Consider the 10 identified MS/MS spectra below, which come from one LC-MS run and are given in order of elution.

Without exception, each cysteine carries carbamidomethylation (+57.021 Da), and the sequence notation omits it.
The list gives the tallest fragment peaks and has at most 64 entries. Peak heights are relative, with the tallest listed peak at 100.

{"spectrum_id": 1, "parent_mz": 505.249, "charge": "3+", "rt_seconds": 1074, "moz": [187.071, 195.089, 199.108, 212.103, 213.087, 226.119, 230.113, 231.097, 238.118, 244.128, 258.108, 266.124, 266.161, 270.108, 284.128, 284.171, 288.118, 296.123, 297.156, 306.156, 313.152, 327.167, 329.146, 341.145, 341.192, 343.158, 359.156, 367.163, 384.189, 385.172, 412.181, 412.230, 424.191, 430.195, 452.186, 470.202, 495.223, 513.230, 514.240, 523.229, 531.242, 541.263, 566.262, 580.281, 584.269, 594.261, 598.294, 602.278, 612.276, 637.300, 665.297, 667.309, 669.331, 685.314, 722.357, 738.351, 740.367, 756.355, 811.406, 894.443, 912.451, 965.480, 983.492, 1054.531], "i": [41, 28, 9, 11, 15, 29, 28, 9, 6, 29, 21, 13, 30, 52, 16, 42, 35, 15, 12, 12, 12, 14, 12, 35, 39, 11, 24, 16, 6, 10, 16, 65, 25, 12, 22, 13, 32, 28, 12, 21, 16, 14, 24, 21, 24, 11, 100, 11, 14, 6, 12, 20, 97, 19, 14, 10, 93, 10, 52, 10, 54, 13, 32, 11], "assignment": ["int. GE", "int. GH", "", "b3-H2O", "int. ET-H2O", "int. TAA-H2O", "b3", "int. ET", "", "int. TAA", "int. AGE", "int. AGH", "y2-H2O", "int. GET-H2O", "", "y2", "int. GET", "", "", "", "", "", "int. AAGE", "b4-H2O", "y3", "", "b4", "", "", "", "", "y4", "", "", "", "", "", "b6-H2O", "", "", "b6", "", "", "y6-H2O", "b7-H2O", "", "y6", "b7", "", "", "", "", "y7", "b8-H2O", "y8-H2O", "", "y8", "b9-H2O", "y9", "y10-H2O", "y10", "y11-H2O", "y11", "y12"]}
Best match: TAGETAATAAAGEAGHK
Posterior probability: 0.99
Bond coverage: 12 of 16
Species: Leishmania mexicana

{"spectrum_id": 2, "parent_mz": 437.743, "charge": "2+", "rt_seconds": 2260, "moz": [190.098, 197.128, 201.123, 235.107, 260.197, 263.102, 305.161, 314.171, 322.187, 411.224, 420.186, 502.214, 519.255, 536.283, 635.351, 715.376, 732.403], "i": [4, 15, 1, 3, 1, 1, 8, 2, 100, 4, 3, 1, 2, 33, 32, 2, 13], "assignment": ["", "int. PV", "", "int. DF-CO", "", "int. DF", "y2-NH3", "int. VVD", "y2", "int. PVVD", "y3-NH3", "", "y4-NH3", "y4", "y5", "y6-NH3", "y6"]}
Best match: AAPVVDFR
Posterior probability: 0.99
Bond coverage: 4 of 7
Species: Leishmania mexicana

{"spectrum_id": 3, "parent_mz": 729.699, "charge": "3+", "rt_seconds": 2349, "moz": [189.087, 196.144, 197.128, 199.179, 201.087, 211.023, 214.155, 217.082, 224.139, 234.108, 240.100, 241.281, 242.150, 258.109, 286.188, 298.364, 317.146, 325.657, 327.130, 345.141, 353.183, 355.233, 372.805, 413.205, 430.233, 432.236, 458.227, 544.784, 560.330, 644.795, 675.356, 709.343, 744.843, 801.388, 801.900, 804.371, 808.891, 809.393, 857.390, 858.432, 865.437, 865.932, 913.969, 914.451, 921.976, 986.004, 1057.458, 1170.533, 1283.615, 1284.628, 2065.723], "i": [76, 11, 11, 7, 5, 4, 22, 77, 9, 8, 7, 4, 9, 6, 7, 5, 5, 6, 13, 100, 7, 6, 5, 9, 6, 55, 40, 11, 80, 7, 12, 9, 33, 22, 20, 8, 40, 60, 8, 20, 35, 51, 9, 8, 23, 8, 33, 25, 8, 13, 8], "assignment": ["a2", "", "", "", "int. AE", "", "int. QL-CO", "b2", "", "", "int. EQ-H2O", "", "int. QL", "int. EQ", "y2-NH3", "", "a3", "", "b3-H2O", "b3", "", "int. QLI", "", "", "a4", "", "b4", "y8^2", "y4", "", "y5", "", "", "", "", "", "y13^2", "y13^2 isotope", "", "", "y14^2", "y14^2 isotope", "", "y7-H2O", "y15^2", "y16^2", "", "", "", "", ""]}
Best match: SEQLIAENVDRQEDAWRK
Posterior probability: 0.90
Bond coverage: 7 of 17
Species: Leishmania mexicana

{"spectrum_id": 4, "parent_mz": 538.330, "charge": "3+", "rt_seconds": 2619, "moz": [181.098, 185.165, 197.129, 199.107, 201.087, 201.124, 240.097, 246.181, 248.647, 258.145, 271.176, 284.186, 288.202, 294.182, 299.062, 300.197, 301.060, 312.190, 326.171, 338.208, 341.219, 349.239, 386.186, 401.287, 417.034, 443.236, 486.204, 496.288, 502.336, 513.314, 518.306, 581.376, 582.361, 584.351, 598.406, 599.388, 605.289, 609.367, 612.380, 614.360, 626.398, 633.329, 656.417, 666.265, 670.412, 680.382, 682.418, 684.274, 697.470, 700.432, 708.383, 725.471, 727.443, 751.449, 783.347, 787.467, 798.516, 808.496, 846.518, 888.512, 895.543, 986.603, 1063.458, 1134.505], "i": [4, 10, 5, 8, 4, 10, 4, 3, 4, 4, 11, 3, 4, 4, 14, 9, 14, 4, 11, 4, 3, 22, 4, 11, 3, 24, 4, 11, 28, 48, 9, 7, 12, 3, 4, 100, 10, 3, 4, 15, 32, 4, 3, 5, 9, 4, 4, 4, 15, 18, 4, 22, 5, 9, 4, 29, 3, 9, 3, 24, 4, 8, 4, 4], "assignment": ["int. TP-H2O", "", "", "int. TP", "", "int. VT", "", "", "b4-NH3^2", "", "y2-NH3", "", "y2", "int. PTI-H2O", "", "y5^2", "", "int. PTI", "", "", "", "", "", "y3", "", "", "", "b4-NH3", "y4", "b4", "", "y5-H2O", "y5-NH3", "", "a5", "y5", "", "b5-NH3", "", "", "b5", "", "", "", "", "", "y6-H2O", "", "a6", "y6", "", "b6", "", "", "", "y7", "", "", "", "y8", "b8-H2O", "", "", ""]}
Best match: KRIDLVTSTPTILR
Posterior probability: 0.99
Bond coverage: 9 of 13
Species: Leishmania mexicana

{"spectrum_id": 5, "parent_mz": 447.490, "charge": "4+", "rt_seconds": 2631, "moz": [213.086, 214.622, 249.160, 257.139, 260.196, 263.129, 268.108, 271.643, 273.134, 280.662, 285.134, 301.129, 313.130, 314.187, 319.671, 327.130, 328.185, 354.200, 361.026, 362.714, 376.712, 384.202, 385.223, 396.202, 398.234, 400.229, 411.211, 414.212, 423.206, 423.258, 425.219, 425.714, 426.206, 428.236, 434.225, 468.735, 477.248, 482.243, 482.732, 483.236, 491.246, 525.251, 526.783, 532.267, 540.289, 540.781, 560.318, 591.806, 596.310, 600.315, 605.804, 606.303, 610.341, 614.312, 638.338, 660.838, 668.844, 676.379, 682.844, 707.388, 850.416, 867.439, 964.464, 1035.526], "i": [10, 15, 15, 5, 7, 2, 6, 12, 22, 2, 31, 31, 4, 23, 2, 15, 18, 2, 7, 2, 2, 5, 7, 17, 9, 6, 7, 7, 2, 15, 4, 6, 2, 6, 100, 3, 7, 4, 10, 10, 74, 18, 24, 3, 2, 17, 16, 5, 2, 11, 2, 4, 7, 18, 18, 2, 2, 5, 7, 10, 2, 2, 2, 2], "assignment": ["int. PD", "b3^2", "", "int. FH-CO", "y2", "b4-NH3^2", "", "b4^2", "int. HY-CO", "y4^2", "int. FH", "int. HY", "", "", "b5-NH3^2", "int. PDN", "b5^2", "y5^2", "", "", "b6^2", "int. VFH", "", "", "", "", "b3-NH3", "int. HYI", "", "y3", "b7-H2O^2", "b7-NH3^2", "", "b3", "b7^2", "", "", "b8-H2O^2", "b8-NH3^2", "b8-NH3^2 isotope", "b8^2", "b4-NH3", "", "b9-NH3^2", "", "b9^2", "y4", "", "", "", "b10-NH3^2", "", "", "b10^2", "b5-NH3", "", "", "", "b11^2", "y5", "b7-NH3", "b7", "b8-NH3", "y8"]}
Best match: RRDNLPDNVFHYIK
Posterior probability: 0.99
Bond coverage: 10 of 13
Species: Leishmania mexicana

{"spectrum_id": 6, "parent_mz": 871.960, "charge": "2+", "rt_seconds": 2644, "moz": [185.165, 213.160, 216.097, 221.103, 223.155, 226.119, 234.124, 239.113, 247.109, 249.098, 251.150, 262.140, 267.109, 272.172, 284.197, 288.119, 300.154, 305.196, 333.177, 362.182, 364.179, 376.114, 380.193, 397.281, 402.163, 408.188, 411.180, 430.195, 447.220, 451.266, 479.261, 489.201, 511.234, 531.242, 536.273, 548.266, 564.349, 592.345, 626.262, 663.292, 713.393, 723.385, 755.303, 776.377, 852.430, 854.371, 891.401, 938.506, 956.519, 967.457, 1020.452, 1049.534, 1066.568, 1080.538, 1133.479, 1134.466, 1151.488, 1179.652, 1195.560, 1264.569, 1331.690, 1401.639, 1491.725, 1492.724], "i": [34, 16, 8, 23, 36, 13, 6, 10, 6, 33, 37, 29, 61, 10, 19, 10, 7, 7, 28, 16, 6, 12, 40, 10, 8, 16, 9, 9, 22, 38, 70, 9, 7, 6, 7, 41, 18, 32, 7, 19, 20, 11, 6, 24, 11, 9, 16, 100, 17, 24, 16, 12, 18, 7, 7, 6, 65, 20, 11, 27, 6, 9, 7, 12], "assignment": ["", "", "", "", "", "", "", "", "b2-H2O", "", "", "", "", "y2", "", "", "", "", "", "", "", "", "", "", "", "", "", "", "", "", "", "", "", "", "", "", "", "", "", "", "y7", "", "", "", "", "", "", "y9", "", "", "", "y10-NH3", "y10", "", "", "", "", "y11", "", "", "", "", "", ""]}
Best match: YTEGLLQPQPSTGVPR
Posterior probability: 0.90
Bond coverage: 5 of 15
Species: Leishmania mexicana

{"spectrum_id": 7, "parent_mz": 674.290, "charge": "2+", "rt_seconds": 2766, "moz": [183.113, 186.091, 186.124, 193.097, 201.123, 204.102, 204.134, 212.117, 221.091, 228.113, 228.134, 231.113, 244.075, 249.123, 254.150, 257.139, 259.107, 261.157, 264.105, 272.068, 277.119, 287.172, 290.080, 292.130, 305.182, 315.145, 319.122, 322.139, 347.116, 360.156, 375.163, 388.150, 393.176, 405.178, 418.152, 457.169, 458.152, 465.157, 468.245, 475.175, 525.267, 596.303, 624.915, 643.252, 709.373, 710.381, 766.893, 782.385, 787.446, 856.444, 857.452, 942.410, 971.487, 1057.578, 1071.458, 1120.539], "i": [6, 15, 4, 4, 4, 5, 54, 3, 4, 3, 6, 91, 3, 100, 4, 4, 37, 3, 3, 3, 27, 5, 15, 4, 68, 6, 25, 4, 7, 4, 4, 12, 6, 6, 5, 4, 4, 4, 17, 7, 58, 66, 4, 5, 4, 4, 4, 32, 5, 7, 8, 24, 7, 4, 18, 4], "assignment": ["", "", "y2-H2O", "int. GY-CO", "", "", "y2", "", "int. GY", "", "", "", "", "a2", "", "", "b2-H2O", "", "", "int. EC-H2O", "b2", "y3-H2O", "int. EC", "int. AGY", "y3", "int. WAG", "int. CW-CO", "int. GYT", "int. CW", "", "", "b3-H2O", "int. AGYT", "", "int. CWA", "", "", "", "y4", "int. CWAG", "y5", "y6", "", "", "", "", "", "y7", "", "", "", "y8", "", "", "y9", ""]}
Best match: EFECWAGYTGK
Posterior probability: 0.99
Bond coverage: 8 of 10
Species: Leishmania mexicana

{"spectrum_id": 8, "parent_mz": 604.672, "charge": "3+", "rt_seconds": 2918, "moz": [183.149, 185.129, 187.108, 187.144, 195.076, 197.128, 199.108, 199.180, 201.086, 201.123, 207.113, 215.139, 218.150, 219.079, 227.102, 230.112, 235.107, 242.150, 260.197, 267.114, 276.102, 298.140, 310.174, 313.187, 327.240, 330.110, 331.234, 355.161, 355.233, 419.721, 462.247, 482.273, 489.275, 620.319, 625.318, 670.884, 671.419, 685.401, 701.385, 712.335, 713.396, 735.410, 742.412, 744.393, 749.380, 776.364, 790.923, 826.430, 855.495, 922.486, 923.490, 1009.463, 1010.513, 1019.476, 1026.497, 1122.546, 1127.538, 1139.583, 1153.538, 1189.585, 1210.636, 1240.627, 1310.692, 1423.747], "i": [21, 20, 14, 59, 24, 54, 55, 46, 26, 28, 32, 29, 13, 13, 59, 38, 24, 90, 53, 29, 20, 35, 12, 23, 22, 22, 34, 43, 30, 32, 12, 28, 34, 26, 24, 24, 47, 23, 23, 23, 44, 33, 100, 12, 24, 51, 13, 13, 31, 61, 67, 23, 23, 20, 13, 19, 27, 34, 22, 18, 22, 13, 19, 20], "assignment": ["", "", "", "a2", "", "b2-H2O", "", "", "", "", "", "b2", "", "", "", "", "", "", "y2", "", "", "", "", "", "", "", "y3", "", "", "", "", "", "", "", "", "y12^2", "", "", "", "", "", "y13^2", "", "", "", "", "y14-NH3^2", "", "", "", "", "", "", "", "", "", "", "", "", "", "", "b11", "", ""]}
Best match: LTQENNALRAEIQALK
Posterior probability: 0.90
Bond coverage: 6 of 15
Species: Leishmania mexicana

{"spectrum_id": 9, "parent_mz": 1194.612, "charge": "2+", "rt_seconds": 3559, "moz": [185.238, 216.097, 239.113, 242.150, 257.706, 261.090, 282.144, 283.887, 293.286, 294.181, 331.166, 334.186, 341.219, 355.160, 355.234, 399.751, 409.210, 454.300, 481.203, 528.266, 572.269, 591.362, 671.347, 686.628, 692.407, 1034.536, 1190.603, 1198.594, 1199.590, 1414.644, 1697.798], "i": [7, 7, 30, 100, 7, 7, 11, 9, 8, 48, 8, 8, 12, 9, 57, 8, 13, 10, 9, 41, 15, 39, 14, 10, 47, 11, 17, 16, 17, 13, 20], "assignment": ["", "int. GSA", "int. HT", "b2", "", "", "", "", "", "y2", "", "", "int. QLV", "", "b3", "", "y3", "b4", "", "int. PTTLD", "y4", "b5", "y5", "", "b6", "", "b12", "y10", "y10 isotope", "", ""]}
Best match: LQLVHTPADGSAPTTLDVYDFK
Posterior probability: 0.90
Bond coverage: 10 of 21
Species: Leishmania mexicana

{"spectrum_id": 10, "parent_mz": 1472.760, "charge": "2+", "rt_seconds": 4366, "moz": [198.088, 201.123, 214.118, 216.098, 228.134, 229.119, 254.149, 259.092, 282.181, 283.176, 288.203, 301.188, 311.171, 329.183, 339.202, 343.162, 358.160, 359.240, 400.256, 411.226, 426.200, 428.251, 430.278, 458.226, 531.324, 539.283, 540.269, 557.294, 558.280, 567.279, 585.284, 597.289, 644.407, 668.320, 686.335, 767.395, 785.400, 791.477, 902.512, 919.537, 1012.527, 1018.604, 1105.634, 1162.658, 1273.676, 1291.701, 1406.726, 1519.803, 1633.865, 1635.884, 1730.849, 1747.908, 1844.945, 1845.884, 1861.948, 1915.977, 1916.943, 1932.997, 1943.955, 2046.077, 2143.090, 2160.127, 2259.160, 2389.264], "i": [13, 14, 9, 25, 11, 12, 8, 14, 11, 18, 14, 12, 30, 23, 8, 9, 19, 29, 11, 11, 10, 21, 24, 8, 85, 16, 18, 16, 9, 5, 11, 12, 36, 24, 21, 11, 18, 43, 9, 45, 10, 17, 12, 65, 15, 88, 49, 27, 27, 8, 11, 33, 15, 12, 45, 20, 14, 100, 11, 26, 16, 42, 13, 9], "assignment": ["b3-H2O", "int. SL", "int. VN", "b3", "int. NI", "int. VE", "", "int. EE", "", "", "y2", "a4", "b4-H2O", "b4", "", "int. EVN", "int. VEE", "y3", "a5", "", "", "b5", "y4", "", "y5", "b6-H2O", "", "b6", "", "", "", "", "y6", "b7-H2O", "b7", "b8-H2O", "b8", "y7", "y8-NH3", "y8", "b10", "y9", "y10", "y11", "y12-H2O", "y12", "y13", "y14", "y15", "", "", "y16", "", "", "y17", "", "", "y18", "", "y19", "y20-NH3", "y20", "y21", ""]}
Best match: GASLVEEVNIANNNLDEGSVQFITAALR
Posterior probability: 0.99
Bond coverage: 24 of 27
Species: Leishmania mexicana

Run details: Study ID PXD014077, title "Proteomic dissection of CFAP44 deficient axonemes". The biological source of the sample is Leishmania mexicana MHOM/GT/2001/U1103. The study asks how loss of the axonemal protein CFAP44 changes the protein composition of the Leishmania mexicana flagellar axoneme. Flagellar skeletons were purified from CFAP44 knockout promastigotes and the parental Cas9 T7 line and compared by label-free quantitative proteomics. Cleaved with trypsin. MS/MS on Q Exactive, fragmentation by HCD.